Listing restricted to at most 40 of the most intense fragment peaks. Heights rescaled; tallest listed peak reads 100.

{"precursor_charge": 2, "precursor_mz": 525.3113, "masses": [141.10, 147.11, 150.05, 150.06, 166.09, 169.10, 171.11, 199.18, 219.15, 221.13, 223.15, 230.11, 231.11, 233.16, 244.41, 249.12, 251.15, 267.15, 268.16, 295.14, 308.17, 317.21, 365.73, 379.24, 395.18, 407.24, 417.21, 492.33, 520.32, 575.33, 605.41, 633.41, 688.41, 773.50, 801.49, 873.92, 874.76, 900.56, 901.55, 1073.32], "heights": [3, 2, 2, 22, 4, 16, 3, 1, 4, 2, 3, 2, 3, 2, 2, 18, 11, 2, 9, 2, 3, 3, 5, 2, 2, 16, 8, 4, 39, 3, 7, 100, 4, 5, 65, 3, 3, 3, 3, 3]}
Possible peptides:
* HLGVILPAVM - 0.99
Calculated monoisotopic mass: 1048.6103 Da
Intensity explained: 88%
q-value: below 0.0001
Species: Homo sapiens
Neutral mass: 1048.608 Da
Specificity: one end was not made by the enzyme
Order not fixed by the main ion series: H1-L2
Identified fragments: 141.10 -> int. PA-28, 150.06 -> y1, 169.10 -> int. PA, 171.11 -> int. LG, 223.15 -> a2, 249.12 -> y2, 251.15 -> b2, 268.16 -> int. PAV, 308.17 -> b3, 317.21 -> b6(2+), 365.73 -> b7(2+), 379.24 -> a4, 407.24 -> b4, 417.21 -> y4, 492.33 -> a5, 520.32 -> b5, 605.41 -> a6, 633.41 -> b6, 773.50 -> a8, 801.49 -> b8, 900.56 -> b9

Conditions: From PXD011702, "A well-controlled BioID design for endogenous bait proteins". Taxonomy: Homo sapiens. Recorded for this sample: strain: HCT116; material: cells; treatment: doxorubicin and biotin; dose: doxorubicin 1 µM; biotin 50 µM; time: 24 h; medium: McCoy's 5A with dialyzed FBS; extract: streptavidin enrichment of biotinylated proteins. Peptides were produced with trypsin as the protease. The peptides were measured on Q Exactive. Multiply charged fragments may be listed at their singly charged m/z, since the data were charge-deconvoluted.